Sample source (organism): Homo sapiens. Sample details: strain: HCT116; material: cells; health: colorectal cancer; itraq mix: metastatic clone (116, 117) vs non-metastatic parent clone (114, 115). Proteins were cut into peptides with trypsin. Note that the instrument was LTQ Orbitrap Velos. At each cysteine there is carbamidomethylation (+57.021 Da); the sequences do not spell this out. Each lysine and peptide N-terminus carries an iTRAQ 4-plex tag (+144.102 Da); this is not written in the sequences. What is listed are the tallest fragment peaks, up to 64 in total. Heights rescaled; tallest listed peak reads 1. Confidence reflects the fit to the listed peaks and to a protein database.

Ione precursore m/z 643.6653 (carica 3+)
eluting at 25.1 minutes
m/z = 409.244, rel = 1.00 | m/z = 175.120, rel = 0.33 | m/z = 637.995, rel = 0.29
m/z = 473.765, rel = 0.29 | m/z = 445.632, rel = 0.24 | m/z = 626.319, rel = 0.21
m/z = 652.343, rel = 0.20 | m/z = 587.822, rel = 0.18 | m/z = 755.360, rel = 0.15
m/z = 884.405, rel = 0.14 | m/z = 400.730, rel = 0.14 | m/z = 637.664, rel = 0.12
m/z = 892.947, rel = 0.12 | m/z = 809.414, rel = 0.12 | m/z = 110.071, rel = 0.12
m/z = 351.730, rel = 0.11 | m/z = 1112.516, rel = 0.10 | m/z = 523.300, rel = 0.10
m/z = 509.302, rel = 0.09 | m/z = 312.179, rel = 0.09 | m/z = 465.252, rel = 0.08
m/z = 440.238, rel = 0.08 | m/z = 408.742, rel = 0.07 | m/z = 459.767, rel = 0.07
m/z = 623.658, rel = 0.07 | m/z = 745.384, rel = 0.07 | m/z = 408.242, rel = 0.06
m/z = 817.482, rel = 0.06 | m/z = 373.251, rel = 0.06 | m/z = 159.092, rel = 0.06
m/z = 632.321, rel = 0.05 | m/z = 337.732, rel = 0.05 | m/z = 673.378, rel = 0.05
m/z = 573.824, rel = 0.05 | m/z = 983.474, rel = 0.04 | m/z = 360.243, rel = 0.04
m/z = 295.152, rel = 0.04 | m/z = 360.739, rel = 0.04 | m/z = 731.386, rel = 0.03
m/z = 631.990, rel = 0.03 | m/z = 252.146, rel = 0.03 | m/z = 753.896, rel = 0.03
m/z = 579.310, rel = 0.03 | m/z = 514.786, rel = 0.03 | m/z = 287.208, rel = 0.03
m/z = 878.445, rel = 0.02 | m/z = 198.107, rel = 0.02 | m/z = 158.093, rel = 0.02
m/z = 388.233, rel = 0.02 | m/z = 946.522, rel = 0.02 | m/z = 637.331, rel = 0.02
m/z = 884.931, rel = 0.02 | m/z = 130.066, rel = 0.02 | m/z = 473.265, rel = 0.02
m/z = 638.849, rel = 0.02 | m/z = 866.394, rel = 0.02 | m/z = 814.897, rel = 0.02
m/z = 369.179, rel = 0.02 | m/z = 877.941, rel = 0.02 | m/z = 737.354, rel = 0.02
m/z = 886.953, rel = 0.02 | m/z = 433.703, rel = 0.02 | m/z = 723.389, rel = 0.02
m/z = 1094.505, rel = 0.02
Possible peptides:
* RKEDEVEEWQHR, probability 99%
Modified residues: only the fixed ones | Calculated mass: 1927.9744 Da | Cleavages seen: 11 of 11 | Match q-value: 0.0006 | Source protein: Ezrin (EZR, P15311) | Residues the ladder does not order: none
Fragment annotation:
m/z = 409.244, rel = 1.00, assignment = b4 2+ | m/z = 175.120, rel = 0.33, assignment = y1 | m/z = 637.995, rel = 0.29, assignment = parent-NH3 3+
m/z = 473.765, rel = 0.29, assignment = b5 2+ | m/z = 445.632, rel = 0.24, assignment = unknown | m/z = 626.319, rel = 0.21, assignment = y4
m/z = 652.343, rel = 0.20, assignment = b8 2+ | m/z = 587.822, rel = 0.18, assignment = b7 2+ | m/z = 755.360, rel = 0.15, assignment = y5
m/z = 884.405, rel = 0.14, assignment = y6 | m/z = 400.730, rel = 0.14, assignment = b4-NH3 2+ | m/z = 637.664, rel = 0.12, assignment = parent-H2O 3+
m/z = 892.947, rel = 0.12, assignment = unknown | m/z = 809.414, rel = 0.12, assignment = b10 2+ | m/z = 110.071, rel = 0.12, assignment = immonium H
m/z = 351.730, rel = 0.11, assignment = b3 2+ | m/z = 1112.516, rel = 0.10, assignment = y8 | m/z = 523.300, rel = 0.10, assignment = b6 2+
m/z = 509.302, rel = 0.09, assignment = unknown | m/z = 312.179, rel = 0.09, assignment = y2 | m/z = 465.252, rel = 0.08, assignment = b5-NH3 2+
m/z = 440.238, rel = 0.08, assignment = y3 | m/z = 408.742, rel = 0.07, assignment = unknown | m/z = 459.767, rel = 0.07, assignment = unknown
m/z = 623.658, rel = 0.07, assignment = unknown | m/z = 745.384, rel = 0.07, assignment = b9 2+ | m/z = 408.242, rel = 0.06, assignment = unknown
m/z = 817.482, rel = 0.06, assignment = b4 | m/z = 373.251, rel = 0.06, assignment = unknown | m/z = 159.092, rel = 0.06, assignment = immonium W
m/z = 632.321, rel = 0.05, assignment = unknown | m/z = 337.732, rel = 0.05, assignment = unknown | m/z = 673.378, rel = 0.05, assignment = unknown
m/z = 573.824, rel = 0.05, assignment = unknown | m/z = 983.474, rel = 0.04, assignment = y7 | m/z = 360.243, rel = 0.04, assignment = unknown
m/z = 295.152, rel = 0.04, assignment = y2-NH3 | m/z = 360.739, rel = 0.04, assignment = unknown | m/z = 731.386, rel = 0.03, assignment = unknown
m/z = 631.990, rel = 0.03, assignment = unknown | m/z = 252.146, rel = 0.03, assignment = unknown | m/z = 753.896, rel = 0.03, assignment = unknown
m/z = 579.310, rel = 0.03, assignment = b7-NH3 2+ | m/z = 514.786, rel = 0.03, assignment = b6-NH3 2+ | m/z = 287.208, rel = 0.03, assignment = b2 2+
m/z = 878.445, rel = 0.02, assignment = b11 2+ isotope | m/z = 198.107, rel = 0.02, assignment = unknown | m/z = 158.093, rel = 0.02, assignment = y1-NH3
m/z = 388.233, rel = 0.02, assignment = unknown | m/z = 946.522, rel = 0.02, assignment = b5 | m/z = 637.331, rel = 0.02, assignment = unknown
m/z = 884.931, rel = 0.02, assignment = unknown | m/z = 130.066, rel = 0.02, assignment = unknown | m/z = 473.265, rel = 0.02, assignment = unknown
m/z = 638.849, rel = 0.02, assignment = unknown | m/z = 866.394, rel = 0.02, assignment = y6-H2O | m/z = 814.897, rel = 0.02, assignment = y11 2+
m/z = 369.179, rel = 0.02, assignment = y5-H2O 2+ | m/z = 877.941, rel = 0.02, assignment = b11 2+ | m/z = 737.354, rel = 0.02, assignment = y5-H2O
m/z = 886.953, rel = 0.02, assignment = unknown | m/z = 433.703, rel = 0.02, assignment = y6-H2O 2+ | m/z = 723.389, rel = 0.02, assignment = unknown
m/z = 1094.505, rel = 0.02, assignment = y8-H2O